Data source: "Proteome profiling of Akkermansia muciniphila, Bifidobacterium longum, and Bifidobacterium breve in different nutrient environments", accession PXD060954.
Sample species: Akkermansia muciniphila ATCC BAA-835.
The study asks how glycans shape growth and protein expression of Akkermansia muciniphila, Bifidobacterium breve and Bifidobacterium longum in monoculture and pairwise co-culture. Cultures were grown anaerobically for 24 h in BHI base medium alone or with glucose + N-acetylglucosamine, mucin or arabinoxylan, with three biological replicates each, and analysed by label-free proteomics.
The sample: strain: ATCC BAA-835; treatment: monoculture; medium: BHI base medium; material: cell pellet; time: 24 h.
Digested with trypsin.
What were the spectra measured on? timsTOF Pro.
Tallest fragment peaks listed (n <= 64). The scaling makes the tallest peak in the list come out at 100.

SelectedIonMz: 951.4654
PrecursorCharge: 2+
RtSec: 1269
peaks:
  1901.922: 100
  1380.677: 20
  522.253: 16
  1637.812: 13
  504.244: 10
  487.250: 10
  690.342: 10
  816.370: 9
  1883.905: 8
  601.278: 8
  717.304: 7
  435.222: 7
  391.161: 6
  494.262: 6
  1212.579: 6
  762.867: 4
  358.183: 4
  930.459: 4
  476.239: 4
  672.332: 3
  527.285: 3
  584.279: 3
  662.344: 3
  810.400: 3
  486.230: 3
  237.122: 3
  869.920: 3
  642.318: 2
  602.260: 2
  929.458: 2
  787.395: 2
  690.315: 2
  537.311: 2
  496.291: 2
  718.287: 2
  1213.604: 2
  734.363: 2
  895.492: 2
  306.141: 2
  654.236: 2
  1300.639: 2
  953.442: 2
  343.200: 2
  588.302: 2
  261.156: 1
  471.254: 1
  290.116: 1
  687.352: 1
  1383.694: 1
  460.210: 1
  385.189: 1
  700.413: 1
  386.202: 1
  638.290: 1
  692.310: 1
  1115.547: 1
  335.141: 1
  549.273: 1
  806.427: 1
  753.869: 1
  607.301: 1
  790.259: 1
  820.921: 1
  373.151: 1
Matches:
- YTLGSPAPWLVDDPENK, secure
Mods: none; Chemical formula: C87H128N20O28; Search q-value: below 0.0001
Assignments: 237.122 = a2, 261.156 = y2, 435.222 = b4, 487.250 = y4, 494.262 = a5, 496.291 = int. PWLV, 504.244 = b5-18, 522.253 = b5, 549.273 = y9-18^2, 642.318 = y11^2, 662.344 = a7, 672.332 = b7-18, 690.342 = b7, 717.304 = y6, 734.363 = y13^2, 753.869 = y14-18^2, 762.867 = y14^2, 787.395 = b8, 810.400 = y15-18^2, 816.370 = y7, 869.920 = y16^2, 929.458 = y8, 1115.547 = y9, 1212.579 = y10, 1300.639 = b12, 1380.677 = y12, 1637.812 = y15, 1901.922 = parent